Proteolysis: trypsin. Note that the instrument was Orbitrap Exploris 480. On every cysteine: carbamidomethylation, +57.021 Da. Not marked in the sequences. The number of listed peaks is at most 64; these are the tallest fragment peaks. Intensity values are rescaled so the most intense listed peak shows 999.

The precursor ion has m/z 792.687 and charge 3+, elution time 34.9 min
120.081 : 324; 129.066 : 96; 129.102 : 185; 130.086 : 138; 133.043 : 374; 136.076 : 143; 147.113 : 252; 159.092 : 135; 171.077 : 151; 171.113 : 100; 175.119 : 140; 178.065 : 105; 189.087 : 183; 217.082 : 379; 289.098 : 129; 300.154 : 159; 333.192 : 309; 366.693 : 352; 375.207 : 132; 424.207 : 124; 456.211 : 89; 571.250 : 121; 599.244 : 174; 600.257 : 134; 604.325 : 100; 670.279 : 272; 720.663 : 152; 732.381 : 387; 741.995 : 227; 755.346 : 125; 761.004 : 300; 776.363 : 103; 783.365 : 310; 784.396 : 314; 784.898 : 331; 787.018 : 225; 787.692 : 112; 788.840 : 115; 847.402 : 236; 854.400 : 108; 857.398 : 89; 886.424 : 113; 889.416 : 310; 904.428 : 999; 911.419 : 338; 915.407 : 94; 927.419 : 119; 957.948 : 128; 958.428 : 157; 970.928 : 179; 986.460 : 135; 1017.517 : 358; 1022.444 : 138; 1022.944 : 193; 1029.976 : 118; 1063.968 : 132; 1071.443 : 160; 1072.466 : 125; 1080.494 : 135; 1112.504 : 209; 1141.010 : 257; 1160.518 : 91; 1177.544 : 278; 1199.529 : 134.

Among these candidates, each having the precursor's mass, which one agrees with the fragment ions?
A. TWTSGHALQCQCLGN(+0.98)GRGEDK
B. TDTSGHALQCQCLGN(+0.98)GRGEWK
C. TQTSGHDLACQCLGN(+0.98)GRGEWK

Final answer: B, TDTSGHALQCQCLGN(+0.98)GRGEWK.

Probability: 99%
Peak identities: 147.113 y1, 333.192 y2, 732.381 y6, 366.693 y6 2+, 847.402 y7, 424.207 y7 2+, 904.428 y8, 1017.517 y9, 1177.544 y10, 889.416 y15 2+, 957.948 y16 2+, 986.460 y17 2+, 1029.976 y18 2+, 1080.494 y19 2+, 720.663 y19 3+, 217.082 b2, 599.244 b6, 670.279 b7, 783.365 b8, 911.419 b9, 456.211 b9 2+, 1071.443 b10, 1199.529 b11, 600.257 b11 2+, 1022.444 b19 2+, 129.102 y1-H2O, 130.086 y1-NH3, 886.424 y8-H2O, 1160.518 y10-NH3, 788.840 y13-NH3 2+, 189.087 a2, 571.250 a6, 787.018 precursor-NH3 3+, 171.113 internal LG, 289.098 internal QC, 133.043 C(cam) immonium, 159.092 W immonium, 1022.944 b19 2+ isotope